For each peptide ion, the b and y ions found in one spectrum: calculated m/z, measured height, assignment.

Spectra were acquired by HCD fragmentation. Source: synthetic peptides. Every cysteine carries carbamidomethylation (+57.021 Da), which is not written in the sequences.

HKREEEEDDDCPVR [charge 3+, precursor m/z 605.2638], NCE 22
> [175.119,78] <y1>
> [371.240,81] <y3>
> [405.199,110] <b6++>
> [469.720,265] <b7++>
> [527.233,424] <b8++>
> [531.271,458] <y4>
> [584.747,387] <b9++>
> [642.260,999] <b10++>
> [646.298,176] <y5>
> [722.276,126] <b11++>
> [761.325,122] <y6>
> [774.815,148] <y12++>
> [820.336,146] <b13++>
> [838.863,202] <y13++>

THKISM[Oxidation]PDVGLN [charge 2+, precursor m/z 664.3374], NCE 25
> [133.061,231] <y1>
> [239.114,330] <b2>
> [246.145,89] <y2>
> [303.166,114] <y3>
> [367.209,61] <b3>
> [402.235,104] <y4>
> [463.724,180] <b8++>
> [480.293,169] <b4>
> [513.258,486] <b9++>
> [541.769,616] <b10++>
> [567.325,87] <b5>
> [598.311,999] <b11++>
> [614.314,539] <y6>
> [714.360,543] <b6>
> [761.350,51] <y7>
> [848.382,143] <y8>
> [926.440,148] <b8>
> [1025.508,324] <b9>
> [1082.530,251] <b10>
> [1089.561,176] <y10>
> [1195.614,100] <b11>

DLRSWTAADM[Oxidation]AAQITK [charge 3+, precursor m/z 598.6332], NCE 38
> [147.113,999] <y1>
> [229.118,347] <b2>
> [248.160,642] <y2>
> [361.245,325] <y3>
> [380.193,102] <b6++>
> [385.219,172] <b3>
> [389.710,62] <y7++>
> [451.230,37] <b8++>
> [489.303,231] <y4>
> [508.743,64] <b9++>
> [560.340,618] <y5>
> [631.377,560] <y6>
> [658.331,305] <b5>
> [759.378,462] <b6>
> [778.413,143] <y7>
> [830.416,693] <b7>
> [893.440,161] <y8>
> [901.453,339] <b8>
> [964.477,81] <y9>
> [1016.480,435] <b9>

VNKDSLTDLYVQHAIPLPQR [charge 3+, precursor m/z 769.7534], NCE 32
> [175.119,154] <y1>
> [214.119,74] <b2>
> [342.214,28] <b3>
> [400.230,162] <y3>
> [437.219,21] <b8++>
> [457.241,82] <b4>
> [466.277,135] <y8++>
> [530.307,29] <y9++>
> [544.273,26] <b5>
> [579.841,31] <y10++>
> [610.367,999] <y5>
> [661.372,50] <y11++>
> [717.914,74] <y12++>
> [723.451,334] <y6>
> [757.386,51] <b13++>
> [758.404,33] <b7>
> [775.428,50] <y13++>
> [792.904,78] <b14++>
> [794.488,419] <y7>
> [825.952,118] <y14++>
> [873.431,31] <b8>
> [882.494,35] <y15++>
> [926.010,152] <y16++>
> [931.547,297] <y8>
> [983.523,216] <y17++>
> [986.515,35] <b9>
> [1047.571,65] <y18++>
> [1059.606,173] <y9>
> [1149.579,43] <b10>
> [1158.674,83] <y10>
> [1248.647,32] <b11>
> [1321.738,42] <y11>
> [1376.706,24] <b12>
> [1549.849,24] <y13>

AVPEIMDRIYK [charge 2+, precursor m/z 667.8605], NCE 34
> [147.113,91] <y1>
> [171.113,72] <b2>
> [268.166,7] <b3>
> [310.176,75] <y2>
> [423.260,13] <y3>
> [469.760,44] <y7++>
> [534.281,48] <y8++>
> [579.361,124] <y4>
> [582.808,999] <y9++>
> [632.342,11] <y10++>
> [694.388,87] <y5>
> [825.429,325] <y6>
> [912.461,18] <b8>
> [938.513,490] <y7>
> [1025.545,11] <b9>
> [1067.555,285] <y8>
> [1164.608,437] <y9>
> [1188.608,11] <b10>

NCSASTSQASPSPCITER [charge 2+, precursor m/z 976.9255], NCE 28
> [175.119,76] <y1>
> [275.081,255] <b2>
> [304.162,41] <y2>
> [362.113,82] <b3>
> [405.209,191] <y3>
> [433.150,81] <b4>
> [518.293,49] <y4>
> [520.182,69] <b5>
> [621.230,31] <b6>
> [708.262,38] <b7>
> [775.377,327] <y6>
> [836.320,58] <b8>
> [839.889,10] <y16++>
> [862.409,43] <y7>
> [907.357,159] <b9>
> [919.904,27] <y17++>
> [959.461,999] <y8>
> [994.389,129] <b10>
> [1046.494,642] <y9>
> [1117.531,356] <y10>
> [1178.474,45] <b12>
> [1245.589,185] <y11>
> [1332.621,237] <y12>
> [1433.669,106] <y13>
> [1520.701,137] <y14>
> [1548.642,13] <b15>
> [1591.738,45] <y15>
> [1678.770,42] <y16>

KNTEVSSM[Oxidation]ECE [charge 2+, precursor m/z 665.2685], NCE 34
> [148.060,438] <y1>
> [243.145,174] <b2>
> [308.091,999] <y2>
> [344.193,98] <b3>
> [437.134,120] <y3>
> [473.235,150] <b4>
> [511.727,148] <b9++>
> [572.304,709] <b5>
> [659.336,282] <b6>
> [746.368,156] <b7>
> [758.233,247] <y6>
> [893.403,326] <b8>
> [1022.446,386] <b9>

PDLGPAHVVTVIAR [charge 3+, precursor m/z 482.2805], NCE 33
> [175.119,140] <y1>
> [213.087,585] <b2>
> [246.156,52] <y2>
> [326.171,94] <b3>
> [344.674,790] <b7++>
> [359.240,105] <y3>
> [383.193,61] <b4>
> [394.208,196] <b8++>
> [443.743,31] <b9++>
> [447.780,320] <y8++>
> [458.309,141] <y4>
> [480.245,11] <b5>
> [483.298,43] <y9++>
> [494.267,15] <b10++>
> [531.825,223] <y10++>
> [551.282,242] <b6>
> [559.356,604] <y5>
> [560.335,630] <y11++>
> [616.877,399] <y12++>
> [658.425,999] <y6>
> [674.391,532] <y13++>
> [688.341,149] <b7>
> [757.493,495] <y7>
> [787.410,15] <b8>
> [894.552,124] <y8>
> [965.589,47] <y9>
> [1062.642,21] <y10>
> [1119.663,17] <y11>

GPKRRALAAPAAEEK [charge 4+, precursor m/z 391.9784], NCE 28
> [147.113,42] <y1>
> [155.081,3] <b2>
> [203.103,1] <y3++>
> [238.621,19] <y4++>
> [260.505,1] <b7+++>
> [276.155,91] <y2>
> [284.184,15] <b8+++>
> [298.193,3] <b5++>
> [307.863,39] <b9+++>
> [322.666,118] <y6++>
> [333.712,3] <b6++>
> [340.214,36] <b10+++>
> [358.185,1] <y7++>
> [363.893,3] <b11+++>
> [387.572,1] <b12+++>
> [390.254,12] <b7++>
> [405.198,38] <y3>
> [425.772,135] <b8++>
> [461.291,999] <b9++>
> [476.235,158] <y4>
> [509.817,9] <b10++>
> [545.336,106] <b11++>
> [547.272,85] <y5>
> [580.854,14] <b12++>
> [644.325,17] <y6>
> [850.537,1] <b8>

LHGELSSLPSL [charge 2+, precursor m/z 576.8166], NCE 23
> [110.071,1] <imm H>
> [132.102,19] <y1>
> [219.134,25] <y2>
> [251.150,15] <b2>
> [308.172,2] <b3>
> [316.187,999] <y3>
> [362.685,2] <b7++>
> [419.227,27] <b8++>
> [429.271,22] <y4>
> [437.214,10] <b4>
> [467.753,36] <b9++>
> [511.269,26] <b10++>
> [516.303,3] <y5>
> [550.298,28] <b5>
> [603.335,4] <y6>
> [637.330,19] <b6>
> [716.419,1] <y7>
> [724.362,48] <b7>
> [837.446,584] <b8>
> [902.483,1] <y9>
> [934.499,1] <b9>
> [1021.531,20] <b10>
> [1039.542,1] <y10>